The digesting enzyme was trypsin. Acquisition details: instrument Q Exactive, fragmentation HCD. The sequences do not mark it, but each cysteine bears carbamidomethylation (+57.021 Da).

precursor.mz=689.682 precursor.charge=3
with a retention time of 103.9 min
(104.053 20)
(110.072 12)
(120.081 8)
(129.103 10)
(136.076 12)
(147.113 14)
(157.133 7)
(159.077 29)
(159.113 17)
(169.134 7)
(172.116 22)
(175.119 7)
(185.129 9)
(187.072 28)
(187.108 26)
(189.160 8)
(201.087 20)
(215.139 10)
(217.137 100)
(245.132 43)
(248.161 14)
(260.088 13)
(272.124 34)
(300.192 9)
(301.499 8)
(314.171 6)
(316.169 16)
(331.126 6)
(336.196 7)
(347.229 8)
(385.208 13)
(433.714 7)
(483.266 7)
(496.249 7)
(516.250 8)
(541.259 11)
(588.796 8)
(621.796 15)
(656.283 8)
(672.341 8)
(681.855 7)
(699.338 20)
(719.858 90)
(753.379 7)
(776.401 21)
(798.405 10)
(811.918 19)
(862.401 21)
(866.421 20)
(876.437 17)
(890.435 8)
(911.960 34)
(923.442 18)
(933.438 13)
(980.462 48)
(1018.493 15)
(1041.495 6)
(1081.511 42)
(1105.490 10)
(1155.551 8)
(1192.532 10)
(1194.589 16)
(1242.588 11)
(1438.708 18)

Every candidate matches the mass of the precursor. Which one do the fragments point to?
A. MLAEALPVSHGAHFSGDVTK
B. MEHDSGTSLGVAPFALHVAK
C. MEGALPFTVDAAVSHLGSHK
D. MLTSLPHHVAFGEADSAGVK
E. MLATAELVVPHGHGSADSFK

Option A: MLAEALPVSHGAHFSGDVTK. b and y ion matches: 18 for A, 2 for B, 1 for C, 4 for D and 6 for E.

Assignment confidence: 99%
Peak assignments: 104.053 imm. M | 110.072 imm. H | 120.081 imm. F | 129.103 y1-H2O | 147.113 y1 | 157.133 int. LA-CO | 159.113 int. VS-CO | 185.129 int. LA | 187.108 int. VS | 201.087 int. AE | 217.137 a2 | 245.132 b2 | 248.161 y2 | 260.088 int. SGD | 272.124 int. AEA | 314.171 int. LAE | 316.169 b3 | 347.229 y3 | 385.208 int. LAEA | 516.250 b5 | 621.796 y12 2+ | 719.858 y14 2+ | 753.379 y7 | 776.401 y15 2+ | 811.918 y16 2+ | 876.437 y17 2+ | 890.435 y8 | 911.960 y18 2+ | 1018.493 y10 | 1155.551 y11 | 1242.588 y12 | 1438.708 y14